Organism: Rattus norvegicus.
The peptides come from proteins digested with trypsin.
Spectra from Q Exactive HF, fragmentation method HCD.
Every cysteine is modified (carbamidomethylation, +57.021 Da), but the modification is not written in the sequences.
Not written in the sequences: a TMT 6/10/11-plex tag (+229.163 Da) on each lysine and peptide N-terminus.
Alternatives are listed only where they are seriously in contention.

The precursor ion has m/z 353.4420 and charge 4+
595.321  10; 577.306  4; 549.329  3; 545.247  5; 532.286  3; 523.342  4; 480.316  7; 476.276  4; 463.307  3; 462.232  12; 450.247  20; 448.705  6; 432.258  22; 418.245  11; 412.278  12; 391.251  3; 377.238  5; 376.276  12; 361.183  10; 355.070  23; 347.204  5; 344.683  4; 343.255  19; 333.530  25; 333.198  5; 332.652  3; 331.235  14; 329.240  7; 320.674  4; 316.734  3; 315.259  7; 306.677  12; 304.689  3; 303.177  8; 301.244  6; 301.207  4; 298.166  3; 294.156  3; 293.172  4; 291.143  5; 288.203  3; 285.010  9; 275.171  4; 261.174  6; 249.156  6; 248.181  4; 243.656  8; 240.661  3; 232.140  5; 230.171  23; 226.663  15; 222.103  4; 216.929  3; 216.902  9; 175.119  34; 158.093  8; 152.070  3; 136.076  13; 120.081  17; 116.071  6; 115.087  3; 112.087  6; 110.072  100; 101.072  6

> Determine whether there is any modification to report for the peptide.
No modifications to list.

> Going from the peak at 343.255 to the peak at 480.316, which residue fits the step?
Spacing 137.061 -> histidine (H), residue mass 137.059.

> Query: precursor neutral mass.
It comes to 1409.739 Da, via (m/z − 1.00728) × 4.

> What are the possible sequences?
1) LHQGFHTGER (confidence 99%)

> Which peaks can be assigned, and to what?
{"101.07": "imm Q", "110.07": "imm H", "112.09": "imm R-NH3", "120.08": "imm F", "158.09": "y1-NH3", "175.12": "y1", "230.17": "whole tag", "240.66": "b2^2+", "291.14": "y5-H2O^2+", "304.69": "b3^2+", "315.26": "a1", "333.20": "b4^2+", "343.26": "b1", "361.18": "y3", "462.23": "y4", "480.32": "b2"}

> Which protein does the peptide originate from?
Zinc finger protein 667 (Znf667, Q5MYW4), residues 161 to 170 (other genes whose proteins hold it: 1).

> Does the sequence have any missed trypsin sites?
Missed sites: 0.